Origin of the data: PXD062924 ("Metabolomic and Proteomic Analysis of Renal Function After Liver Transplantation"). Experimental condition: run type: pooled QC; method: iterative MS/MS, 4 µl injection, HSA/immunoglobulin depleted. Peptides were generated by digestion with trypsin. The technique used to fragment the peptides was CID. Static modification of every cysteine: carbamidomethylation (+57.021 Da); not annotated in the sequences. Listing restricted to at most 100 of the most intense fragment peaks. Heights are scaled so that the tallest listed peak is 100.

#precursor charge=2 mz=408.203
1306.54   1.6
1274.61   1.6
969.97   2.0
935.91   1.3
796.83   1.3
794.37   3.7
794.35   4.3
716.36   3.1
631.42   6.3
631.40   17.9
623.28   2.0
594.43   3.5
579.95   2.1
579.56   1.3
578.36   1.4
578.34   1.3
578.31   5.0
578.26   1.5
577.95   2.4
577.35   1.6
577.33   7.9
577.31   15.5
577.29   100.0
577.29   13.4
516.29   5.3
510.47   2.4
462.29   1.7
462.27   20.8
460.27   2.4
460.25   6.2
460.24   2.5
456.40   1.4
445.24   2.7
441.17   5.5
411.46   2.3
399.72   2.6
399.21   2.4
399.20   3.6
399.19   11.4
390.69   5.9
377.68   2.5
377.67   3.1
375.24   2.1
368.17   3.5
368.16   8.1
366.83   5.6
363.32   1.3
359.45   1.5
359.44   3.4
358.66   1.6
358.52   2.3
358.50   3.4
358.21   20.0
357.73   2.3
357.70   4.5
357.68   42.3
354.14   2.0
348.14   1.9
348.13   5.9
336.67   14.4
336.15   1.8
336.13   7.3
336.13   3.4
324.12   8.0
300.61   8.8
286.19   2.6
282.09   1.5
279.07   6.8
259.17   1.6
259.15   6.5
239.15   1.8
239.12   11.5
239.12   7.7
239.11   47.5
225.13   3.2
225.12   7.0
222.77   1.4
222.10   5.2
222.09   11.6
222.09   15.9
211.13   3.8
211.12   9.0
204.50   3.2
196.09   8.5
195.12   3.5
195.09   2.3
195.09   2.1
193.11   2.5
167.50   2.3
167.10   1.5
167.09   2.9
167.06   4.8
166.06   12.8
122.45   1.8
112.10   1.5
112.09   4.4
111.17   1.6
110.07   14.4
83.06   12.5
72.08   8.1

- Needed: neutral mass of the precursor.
  Taking the proton mass 1.00728 off the m/z and then multiplying by 2 gives 814.391 Da.

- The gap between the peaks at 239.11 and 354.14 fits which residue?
  Observed 115.03, residue mass 115.03, matched to aspartate (D).

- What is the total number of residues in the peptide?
  Residue count: 7.

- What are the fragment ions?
  - 375.24: y3
- 462.27: y4
- 577.29: y5
- 357.68: y6^2
- 239.11: b2
- 354.14: b3
- 441.17: b4
- 358.21: y3-NH3
- 445.24: y4-NH3
- 336.13: b3-H2O
- 623.28: b6-H2O
- 211.12: a2
- 399.20: parent-H2O^2
- 110.07: imm(H)
- 112.09: imm(R-NH3)

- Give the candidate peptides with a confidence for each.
  THDSSIR
How sure: 85%